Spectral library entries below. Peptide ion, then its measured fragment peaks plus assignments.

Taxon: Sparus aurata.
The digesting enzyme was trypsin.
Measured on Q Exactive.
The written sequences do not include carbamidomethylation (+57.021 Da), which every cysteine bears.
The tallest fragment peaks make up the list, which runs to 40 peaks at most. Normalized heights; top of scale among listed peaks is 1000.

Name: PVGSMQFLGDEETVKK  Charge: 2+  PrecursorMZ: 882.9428
129.102 | 442 "y1-H2O"
130.086 | 95 "y1-NH3"
147.112 | 214 "y1"
169.133 | 545 "a2"
185.091 | 82
197.127 | 204 "b2"
201.086 | 98
254.148 | 193 "b3"
275.206 | 194 "y2"
288.201 | 120
300.154 | 326
323.170 | 100 "b4-H2O"
341.180 | 169 "b4"
357.247 | 1000 "y3-NH3"
385.242 | 101
413.237 | 460
427.253 | 106
470.331 | 290
526.321 | 111
583.414 | 110
600.278 | 100 "b6"
638.417 | 82
733.403 | 105 "y6"
747.344 | 80 "b7"
753.383 | 86
762.390 | 688
784.878 | 106 "y14²⁺"
785.380 | 124 "y14²⁺ iso1"
860.429 | 83 "b8"
864.549 | 107
867.465 | 90
874.436 | 87
905.451 | 353 "y8"
1018.537 | 251 "y9"
1165.603 | 234 "y10"
1276.642 | 119 "y11-NH3"
1293.657 | 140 "y11"
1424.698 | 81 "y12"
1523.774 | 210
1568.756 | 209 "y14"
Chance of being right: 0.99